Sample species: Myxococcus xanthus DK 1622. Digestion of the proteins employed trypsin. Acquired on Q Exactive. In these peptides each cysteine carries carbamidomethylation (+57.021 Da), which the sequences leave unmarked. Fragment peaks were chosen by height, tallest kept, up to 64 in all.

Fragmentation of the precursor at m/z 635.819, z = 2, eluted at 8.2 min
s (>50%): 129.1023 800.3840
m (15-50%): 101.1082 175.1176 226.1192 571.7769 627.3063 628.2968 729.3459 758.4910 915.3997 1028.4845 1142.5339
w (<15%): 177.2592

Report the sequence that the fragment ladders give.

The precursor appears at m/z 635.819 with charge 2+; its neutral mass is 1269.623 Da.

y-ion series, C-terminus onward, starting at 19.018 (water plus a proton):
y1 175.1176: +156.0998 = R
y ion 628.2968: +453.1792 = a stretch that the mass alone does not identify
y ion 729.3459: +101.0491 = T
y ion 800.3840: +71.0381 = A
y ion 915.3997: +115.0157 = D
y ion 1028.4845: +113.0848 = L/I
y ion 1142.5339: +114.0494 = N
Gap from the last y ion to MH+: 128.10 = K

Partial sequence: KNLDAT<453.1792>R. Each L may be isoleucine.

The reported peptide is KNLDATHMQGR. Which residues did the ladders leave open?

Gap 453.1792 -> HMQG (453.179)
Its calculated mass is 1269.625 Da, and the precursor gives 1269.623.

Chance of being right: 0.99
Ions assigned: y1 (175.1176), y5 (628.2968), y6 (729.3459), y7 (800.3840), y8 (915.3997), y9 (1028.4845), y10 (1142.5339), y10++ (571.7769), b2-NH3 (226.1192), a1 (101.1082), parent-NH3++ (627.3063)